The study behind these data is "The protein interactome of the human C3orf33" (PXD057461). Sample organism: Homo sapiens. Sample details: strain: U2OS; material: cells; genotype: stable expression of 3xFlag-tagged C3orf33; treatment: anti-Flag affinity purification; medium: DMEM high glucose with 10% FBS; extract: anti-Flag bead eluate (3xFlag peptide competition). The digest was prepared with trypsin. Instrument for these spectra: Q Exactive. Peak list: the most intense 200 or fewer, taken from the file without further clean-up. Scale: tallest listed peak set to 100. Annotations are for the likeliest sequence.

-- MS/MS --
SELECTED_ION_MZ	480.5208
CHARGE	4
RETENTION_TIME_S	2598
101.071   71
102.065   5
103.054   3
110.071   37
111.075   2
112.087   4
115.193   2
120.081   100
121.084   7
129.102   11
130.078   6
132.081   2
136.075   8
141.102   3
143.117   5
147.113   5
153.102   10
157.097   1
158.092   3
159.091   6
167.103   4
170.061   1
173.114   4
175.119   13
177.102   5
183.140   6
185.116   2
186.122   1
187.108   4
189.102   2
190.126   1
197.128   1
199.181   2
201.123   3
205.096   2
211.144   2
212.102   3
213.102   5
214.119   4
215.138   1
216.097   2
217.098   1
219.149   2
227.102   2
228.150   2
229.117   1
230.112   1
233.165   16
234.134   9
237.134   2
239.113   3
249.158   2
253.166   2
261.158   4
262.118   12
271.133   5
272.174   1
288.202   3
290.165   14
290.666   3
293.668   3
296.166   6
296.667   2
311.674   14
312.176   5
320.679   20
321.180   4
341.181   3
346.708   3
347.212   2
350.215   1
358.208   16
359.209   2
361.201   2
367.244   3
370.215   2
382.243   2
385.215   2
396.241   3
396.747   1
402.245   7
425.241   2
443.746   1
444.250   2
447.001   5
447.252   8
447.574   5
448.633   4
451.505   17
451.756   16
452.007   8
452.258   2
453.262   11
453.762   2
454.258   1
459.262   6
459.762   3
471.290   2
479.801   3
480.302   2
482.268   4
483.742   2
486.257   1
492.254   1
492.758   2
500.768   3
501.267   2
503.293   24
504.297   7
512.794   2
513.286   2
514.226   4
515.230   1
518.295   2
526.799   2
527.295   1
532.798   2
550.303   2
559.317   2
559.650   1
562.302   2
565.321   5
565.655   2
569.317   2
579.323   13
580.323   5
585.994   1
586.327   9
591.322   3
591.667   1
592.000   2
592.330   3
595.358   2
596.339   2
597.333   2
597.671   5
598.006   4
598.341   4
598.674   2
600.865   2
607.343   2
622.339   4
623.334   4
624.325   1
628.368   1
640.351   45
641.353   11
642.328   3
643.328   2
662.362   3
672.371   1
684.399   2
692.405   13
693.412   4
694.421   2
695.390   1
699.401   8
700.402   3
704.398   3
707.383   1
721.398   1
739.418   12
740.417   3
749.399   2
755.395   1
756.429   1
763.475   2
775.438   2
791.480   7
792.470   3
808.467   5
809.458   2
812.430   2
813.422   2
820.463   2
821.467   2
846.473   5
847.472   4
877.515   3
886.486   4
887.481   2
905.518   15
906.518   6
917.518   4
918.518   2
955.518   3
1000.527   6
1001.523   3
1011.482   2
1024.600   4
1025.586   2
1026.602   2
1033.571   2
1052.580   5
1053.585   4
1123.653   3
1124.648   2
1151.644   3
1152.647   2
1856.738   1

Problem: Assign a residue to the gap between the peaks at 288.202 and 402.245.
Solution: Spacing 114.043 -> asparagine (N), residue mass 114.043.

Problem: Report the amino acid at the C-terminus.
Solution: That is arginine (R).

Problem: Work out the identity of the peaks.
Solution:
101.071 a1
110.071 immonium H
111.075 immonium H iso1
112.087 immonium R-NH3
120.081 immonium F
121.084 immonium F iso1
158.092 y1-NH3
175.119 y1
201.123 int(DI-CO)
211.144 int(PI)
214.119 y5^3+
216.097 int(TN)
229.117 int(DI)
237.134 int(VH)
239.113 int(HT)
262.118 int(NF)
288.202 y2
296.166 y7^3+
311.674 y5-H2O^2+
312.176 y5-H2O^2+ iso1
320.679 y5^2+
321.180 y5^2+ iso1
367.244 int(PIR)
370.215 y6^2+
385.215 y3-NH3
402.245 y3
425.241 int(PDIV)
443.746 y7^2+
444.250 y7^2+ iso1
451.756 b8-NH3^2+
452.258 b8-NH3^2+ iso1
482.268 int(IRPD)
492.254 y8-NH3^2+
500.768 y8^2+
501.267 y8^2+ iso1
503.293 y4
504.297 y4 iso1
550.303 y9^2+
565.321 y14^3+
565.655 y14^3+ iso1
579.323 int(PIRPD)
580.323 int(PIRPD) iso1
597.671 y15^3+
598.006 y15^3+ iso1
598.341 y15^3+ iso2
598.674 y15^3+ iso3
622.339 y5-H2O
640.351 y5
641.353 y5 iso1
692.405 int(PIRPDI)
693.412 int(PIRPDI) iso1
694.421 int(PIRPDI) iso2
707.383 b6
739.418 y6
740.417 y6 iso1
792.470 a7
820.463 b7
821.467 b7 iso1
886.486 y7
1000.527 y8
1001.523 y8 iso1
1033.571 b9

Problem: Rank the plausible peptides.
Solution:
1. (+57.02)-APIRPDIVNFVHTNLR, probability 85%

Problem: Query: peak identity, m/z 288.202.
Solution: m/z 288.202 is y2: the last 2 residues (LR), charge 1+.

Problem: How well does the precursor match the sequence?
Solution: The mass error is +0.2 ppm, as the calculated m/z is 480.5207.

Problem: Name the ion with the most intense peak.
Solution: The identity of the m/z 120.081 peak is immonium F: the immonium ion of phenylalanine.